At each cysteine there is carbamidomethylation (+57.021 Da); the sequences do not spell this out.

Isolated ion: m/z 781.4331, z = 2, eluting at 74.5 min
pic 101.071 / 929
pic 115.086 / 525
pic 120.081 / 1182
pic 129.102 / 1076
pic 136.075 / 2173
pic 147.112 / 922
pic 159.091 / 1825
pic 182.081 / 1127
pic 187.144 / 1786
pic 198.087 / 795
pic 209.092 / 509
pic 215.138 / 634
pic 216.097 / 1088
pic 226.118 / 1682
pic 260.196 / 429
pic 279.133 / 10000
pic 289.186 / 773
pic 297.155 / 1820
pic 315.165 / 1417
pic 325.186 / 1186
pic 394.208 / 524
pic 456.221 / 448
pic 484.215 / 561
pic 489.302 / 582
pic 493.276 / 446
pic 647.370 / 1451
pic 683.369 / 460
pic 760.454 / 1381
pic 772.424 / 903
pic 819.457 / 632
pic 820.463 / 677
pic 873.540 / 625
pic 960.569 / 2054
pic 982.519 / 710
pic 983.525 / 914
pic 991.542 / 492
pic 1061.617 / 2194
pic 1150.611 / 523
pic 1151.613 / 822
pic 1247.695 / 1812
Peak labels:
y11: 1061.62
y10: 960.57
immonium W: 159.09
b3-18: 297.16
y12: 1247.70
y7: 647.37
b3: 315.17
y8: 760.45
b2: 216.10
y1-18: 129.10
a1: 101.07
y1: 147.11
p-18^2: 772.42
b2-18: 198.09
y3: 289.19
y9: 873.54
y5: 489.30
b4-17: 484.22
Putative IDs:
1) QSVWTSLISASIAAK (confidence 0.99)
Mods: none
Molecular formula: C70H116N18O22
Precursor mass error: +0.3 ppm
Cleavages seen: 10 of 14
Protein: Dihydropteridine reductase (LOC116299613, A0A6P8I7Z2)
Location: 107-121
Order not shown by the fragments: Q1-S2, S9-A10, S11-I12

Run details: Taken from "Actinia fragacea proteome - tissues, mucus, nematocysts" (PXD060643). Taxon: Actinia fragacea. The sample: material: nematocysts; extract: SDT buffer protein extract, trypsin digest. Proteolysis was carried out with trypsin. Instrument used: Q Exactive HF.